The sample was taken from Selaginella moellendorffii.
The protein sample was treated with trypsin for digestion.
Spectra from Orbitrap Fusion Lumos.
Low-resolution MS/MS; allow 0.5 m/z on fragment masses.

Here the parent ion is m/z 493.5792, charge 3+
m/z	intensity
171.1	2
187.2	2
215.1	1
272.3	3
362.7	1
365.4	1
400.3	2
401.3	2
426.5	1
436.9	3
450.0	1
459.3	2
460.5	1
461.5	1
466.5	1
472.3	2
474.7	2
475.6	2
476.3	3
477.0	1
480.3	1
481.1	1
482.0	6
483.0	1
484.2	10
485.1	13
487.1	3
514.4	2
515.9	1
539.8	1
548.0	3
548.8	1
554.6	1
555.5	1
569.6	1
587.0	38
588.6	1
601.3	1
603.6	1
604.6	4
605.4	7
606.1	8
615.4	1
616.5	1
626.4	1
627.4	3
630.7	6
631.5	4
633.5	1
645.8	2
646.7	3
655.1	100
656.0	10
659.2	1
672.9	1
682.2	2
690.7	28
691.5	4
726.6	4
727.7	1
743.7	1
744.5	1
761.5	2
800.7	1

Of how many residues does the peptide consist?
13 residues in total.

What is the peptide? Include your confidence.
VAVDDHVENVEPR [firm, 98%]

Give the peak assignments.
{"171.1": "b2", "272.3": "y2", "401.3": "y3", "548.0": "y9++", "605.4": "y10++", "655.1": "y11++", "690.7": "y12++"}

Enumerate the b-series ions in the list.
b2.

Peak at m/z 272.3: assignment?
Assignment for m/z 272.3: y2, i.e. the last 2 residues (PR), charge 1+.

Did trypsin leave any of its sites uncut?
None present.